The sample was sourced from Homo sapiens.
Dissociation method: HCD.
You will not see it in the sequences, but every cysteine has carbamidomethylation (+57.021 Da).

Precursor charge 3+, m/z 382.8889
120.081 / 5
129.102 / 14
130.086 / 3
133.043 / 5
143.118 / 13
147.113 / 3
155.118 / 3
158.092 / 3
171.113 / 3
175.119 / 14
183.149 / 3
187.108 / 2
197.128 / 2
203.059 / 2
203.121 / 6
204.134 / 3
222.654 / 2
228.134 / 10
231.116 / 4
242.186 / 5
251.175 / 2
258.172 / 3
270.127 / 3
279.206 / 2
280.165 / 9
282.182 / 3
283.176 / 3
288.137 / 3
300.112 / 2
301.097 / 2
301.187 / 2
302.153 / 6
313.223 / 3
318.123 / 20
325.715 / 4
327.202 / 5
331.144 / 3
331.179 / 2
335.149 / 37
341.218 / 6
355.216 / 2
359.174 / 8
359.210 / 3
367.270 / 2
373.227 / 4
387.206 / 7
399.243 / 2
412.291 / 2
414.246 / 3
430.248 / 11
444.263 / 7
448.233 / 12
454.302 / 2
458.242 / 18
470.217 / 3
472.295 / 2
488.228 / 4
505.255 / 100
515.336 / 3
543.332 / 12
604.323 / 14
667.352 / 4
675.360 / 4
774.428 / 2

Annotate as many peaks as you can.
C(cam) immonium 133.043 | int. VA-CO 143.118 | y1-NH3+ 158.092 | int. VA 171.113 | y1+ 175.119 | int. MV-CO 203.121 | int. AVG 228.134 | int. MV 231.116 | b2+ 242.186 | int. MVA 302.153 | y2-NH3+ 318.123 | int. VAVG 327.202 | int. GIC 331.144 | y2+ 335.149 | int. AVGI 341.218 | b3-H2O+ 355.216 | int. KMV 359.210 | b3+ 373.227 | int. KMVA 430.248 | y3+ 448.233 | b4+ 472.295 | y4-NH3+ 488.228 | y4+ 505.255 | a5+ 515.336 | b5+ 543.332 | y5+ 604.323 | y6+ 675.360 | y7+ 774.428

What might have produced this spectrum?
1. IKMVAVGICR [very strong]

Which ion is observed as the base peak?
The ion y4+ gives the peak at m/z 505.255; it corresponds to the last 4 residues (GICR), charge 1+.

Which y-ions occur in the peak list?
y1, y2, y3, y4, y5, y6 and y7.

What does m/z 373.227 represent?
m/z: 373.227 | Ion: b3+ | Description: the first 3 residues (IKM), charge 1+